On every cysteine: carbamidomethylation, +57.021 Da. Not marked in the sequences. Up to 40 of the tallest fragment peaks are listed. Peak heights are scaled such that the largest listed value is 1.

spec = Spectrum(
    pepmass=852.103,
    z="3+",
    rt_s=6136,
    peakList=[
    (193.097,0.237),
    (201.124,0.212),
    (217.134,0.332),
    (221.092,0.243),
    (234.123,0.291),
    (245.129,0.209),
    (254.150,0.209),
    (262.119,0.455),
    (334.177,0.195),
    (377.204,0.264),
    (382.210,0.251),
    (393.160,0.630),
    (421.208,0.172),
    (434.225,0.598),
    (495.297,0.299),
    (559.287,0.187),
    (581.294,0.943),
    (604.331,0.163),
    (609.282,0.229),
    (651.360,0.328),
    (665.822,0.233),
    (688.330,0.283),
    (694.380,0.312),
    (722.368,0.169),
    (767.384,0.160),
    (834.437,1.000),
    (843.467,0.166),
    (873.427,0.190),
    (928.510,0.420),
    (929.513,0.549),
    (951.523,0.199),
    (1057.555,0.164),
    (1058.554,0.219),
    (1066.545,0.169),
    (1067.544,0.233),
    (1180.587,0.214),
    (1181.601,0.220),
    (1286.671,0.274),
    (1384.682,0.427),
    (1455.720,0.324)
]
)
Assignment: NFMVPVGGAIIAGFNDSFIQEISK
Match probability: 90%
Formula: C117H180N28O34S; Cleavages seen: 9 of 23; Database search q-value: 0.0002; Taxon: Homo sapiens; Order not shown by the fragments: N1-F2, V4-A9, G13-F14, S17-I19, Q20-K24
Assignments: 234.123 is a2; 254.150 is internal-PVG; 262.119 is b2; 382.210 is internal-PVGGA; 393.160 is b3; 495.297 is internal-PVGGAI; 604.331 is y5; 873.427 is b9; 951.523 is y8; 1066.545 is y9; 1180.587 is y10; 1384.682 is y12; 1455.720 is y13

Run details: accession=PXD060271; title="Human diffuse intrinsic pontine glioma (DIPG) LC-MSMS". Sampled organism(s): Homo sapiens. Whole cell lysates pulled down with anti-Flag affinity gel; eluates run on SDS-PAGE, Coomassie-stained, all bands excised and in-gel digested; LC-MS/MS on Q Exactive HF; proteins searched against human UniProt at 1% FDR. Conditions of this sample: material: cells; extract: anti-Flag immunoprecipitation. Protease: trypsin. How were the spectra acquired? On Q Exactive HF, using HCD.